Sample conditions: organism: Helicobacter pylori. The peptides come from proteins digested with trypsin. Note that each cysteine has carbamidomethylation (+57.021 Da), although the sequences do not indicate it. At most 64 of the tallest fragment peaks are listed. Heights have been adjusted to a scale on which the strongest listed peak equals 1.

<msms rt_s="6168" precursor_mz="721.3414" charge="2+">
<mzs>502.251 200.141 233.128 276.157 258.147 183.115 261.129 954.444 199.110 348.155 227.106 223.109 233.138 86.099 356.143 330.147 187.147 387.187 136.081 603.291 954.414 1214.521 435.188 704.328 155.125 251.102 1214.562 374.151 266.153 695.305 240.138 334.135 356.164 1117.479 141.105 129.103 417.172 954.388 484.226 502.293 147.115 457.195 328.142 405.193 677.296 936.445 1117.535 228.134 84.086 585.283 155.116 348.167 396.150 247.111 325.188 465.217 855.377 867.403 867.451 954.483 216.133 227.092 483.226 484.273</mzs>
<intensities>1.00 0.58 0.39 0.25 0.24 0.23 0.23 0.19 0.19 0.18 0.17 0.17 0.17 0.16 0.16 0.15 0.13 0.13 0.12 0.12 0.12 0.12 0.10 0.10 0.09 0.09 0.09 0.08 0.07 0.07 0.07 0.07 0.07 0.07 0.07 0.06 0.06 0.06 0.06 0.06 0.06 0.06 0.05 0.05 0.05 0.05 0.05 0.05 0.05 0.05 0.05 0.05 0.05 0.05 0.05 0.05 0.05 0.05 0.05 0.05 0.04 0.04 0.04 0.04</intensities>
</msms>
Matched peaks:
  86.099 imm L/I
  129.103 y1-H2O
  147.115 y1
  199.110 internal TP
  200.141 a2
  223.109 internal YS-CO
  228.134 b2
  251.102 internal YS
  258.147 y2-H2O
  276.157 y2
  325.188 b3
  330.147 internal PYS-H2O
  348.155 internal PYS
  356.143 internal PEE
  387.187 y3-H2O
  405.193 y3
  457.195 internal TPEE
  502.251 y4
  585.283 y5-H2O
  603.291 y5
  867.403 y7
  936.445 y8-H2O
  954.444 y8
  1214.562 y10
Suggested sequence: NLPYSYTTPEEK (99%)
PTMs: none | Calculated monoisotopic mass: 1440.6773 Da | Precursor mass error: -6.3 ppm | Explained intensity: 54% | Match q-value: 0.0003 | Neutral mass: 1440.668 Da | Order not fixed by the main ion series: N1-L2, Y6-T7